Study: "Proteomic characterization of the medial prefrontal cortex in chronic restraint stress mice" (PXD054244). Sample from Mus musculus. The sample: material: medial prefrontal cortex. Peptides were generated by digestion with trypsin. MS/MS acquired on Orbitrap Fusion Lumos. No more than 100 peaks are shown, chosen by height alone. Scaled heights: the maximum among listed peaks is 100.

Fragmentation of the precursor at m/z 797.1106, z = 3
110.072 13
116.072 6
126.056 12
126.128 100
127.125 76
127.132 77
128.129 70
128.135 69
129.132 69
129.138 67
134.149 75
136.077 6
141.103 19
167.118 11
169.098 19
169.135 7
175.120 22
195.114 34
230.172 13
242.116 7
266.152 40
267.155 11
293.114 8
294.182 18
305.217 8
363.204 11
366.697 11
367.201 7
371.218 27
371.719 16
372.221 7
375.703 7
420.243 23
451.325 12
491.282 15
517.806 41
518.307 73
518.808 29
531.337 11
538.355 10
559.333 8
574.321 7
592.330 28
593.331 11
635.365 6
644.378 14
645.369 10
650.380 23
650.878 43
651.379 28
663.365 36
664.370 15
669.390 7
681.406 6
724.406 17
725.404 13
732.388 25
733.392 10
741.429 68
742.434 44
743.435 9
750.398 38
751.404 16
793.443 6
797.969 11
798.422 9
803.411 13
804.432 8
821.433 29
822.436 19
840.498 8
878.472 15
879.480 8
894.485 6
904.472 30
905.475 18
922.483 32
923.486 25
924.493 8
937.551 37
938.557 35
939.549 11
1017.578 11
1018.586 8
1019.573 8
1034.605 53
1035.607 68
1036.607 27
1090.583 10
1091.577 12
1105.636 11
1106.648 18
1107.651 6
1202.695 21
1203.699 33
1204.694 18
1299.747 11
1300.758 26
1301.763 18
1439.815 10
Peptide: [TMTpro]-DATASATPAPPAPPVPPVSSVR, probability 99%
Formula: C100[13C]7H174N26[15N]2O33 | Matched intensity: 76% | Protein: Junction-mediating and regulatory protein (Jmy, A0A0R4J0V4) | Protein positions: 151-172 | Organism: Mus musculus | Observed mass: 2388.310 Da
Ions assigned: 175.120 = y1 | 644.378 = y6 | 741.429 = y7 | 371.218 = y7++ | 840.498 = y8 | 937.551 = y9 | 1034.605 = y10 | 517.806 = y10++ | 1105.636 = y11 | 1202.695 = y12 | 1299.747 = y13 | 650.380 = y13++ | 420.243 = b1 | 491.282 = b2 | 592.330 = b3 | 663.365 = b4 | 750.398 = b5 | 821.433 = b6 | 922.483 = b7 | 1090.583 = b9 | 724.406 = y7-NH3 | 1017.578 = y10-NH3 | 574.321 = b3-H2O | 732.388 = b5-H2O | 904.472 = b7-H2O | 793.443 = a6 | 894.485 = a7 | 141.103 = int. PA-CO | 167.118 = int. PP-CO | 169.098 = int. PA | 195.114 = int. PP | 266.152 = int. PAP | 294.182 = int. PPV | 363.204 = int. PAPP | 367.201 = int. TPAP | 305.217 = tag ion | 126.128 = reporter | 127.125 = reporter | 127.132 = reporter | 128.129 = reporter | 128.135 = reporter | 129.132 = reporter | 129.138 = reporter | 134.149 = reporter | 267.155 = int. PAP isotope | 371.719 = y7++ isotope | 372.221 = y7++ 2nd isotope | 593.331 = b3 isotope | 664.370 = b4 isotope | 725.404 = y7-NH3 isotope | 733.392 = b5-H2O isotope | 742.434 = y7 isotope | 743.435 = y7 2nd isotope | 751.404 = b5 isotope | 822.436 = b6 isotope | 905.475 = b7-H2O isotope | 923.486 = b7 isotope | 924.493 = b7 2nd isotope | 938.557 = y9 isotope | 1018.586 = y10-NH3 isotope | 1035.607 = y10 isotope | 1036.607 = y10 2nd isotope